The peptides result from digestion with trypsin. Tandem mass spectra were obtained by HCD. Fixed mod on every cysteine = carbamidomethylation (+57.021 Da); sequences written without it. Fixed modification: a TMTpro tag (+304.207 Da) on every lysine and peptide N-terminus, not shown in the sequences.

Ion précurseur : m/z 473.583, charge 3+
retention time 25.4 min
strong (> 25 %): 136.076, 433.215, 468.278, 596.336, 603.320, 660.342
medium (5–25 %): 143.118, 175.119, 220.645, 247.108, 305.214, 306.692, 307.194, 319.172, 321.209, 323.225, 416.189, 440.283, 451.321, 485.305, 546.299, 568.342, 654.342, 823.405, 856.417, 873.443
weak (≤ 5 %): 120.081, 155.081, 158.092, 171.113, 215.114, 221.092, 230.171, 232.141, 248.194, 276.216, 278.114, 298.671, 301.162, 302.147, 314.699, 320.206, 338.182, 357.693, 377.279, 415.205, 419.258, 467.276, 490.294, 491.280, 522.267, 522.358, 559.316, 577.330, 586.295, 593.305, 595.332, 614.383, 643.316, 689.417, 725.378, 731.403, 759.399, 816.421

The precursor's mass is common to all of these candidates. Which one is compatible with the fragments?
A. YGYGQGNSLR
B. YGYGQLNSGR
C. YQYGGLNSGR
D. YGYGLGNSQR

The answer is C.

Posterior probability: 99%
What each peak is:
mz,ion
136.076,imm(Y)
143.118,internal-GL-CO
158.092,y1-NH3
171.113,internal-GL
175.119,y1
215.114,y2-NH3
221.092,internal-YG
232.141,y2
278.114,internal-YGG
301.162,y3-H2O
302.147,y3-NH3
305.214,cleaved tag
319.172,y3
415.205,y4-H2O
416.189,y4-NH3
433.215,y4
440.283,a1
468.278,b1
546.299,y5
568.342,a2
586.295,y6-NH3
596.336,b2
603.320,y6
643.316,y7-NH3
660.342,y7
731.403,a3
759.399,b3
816.421,b4
823.405,y8
856.417,b5-NH3
873.443,b5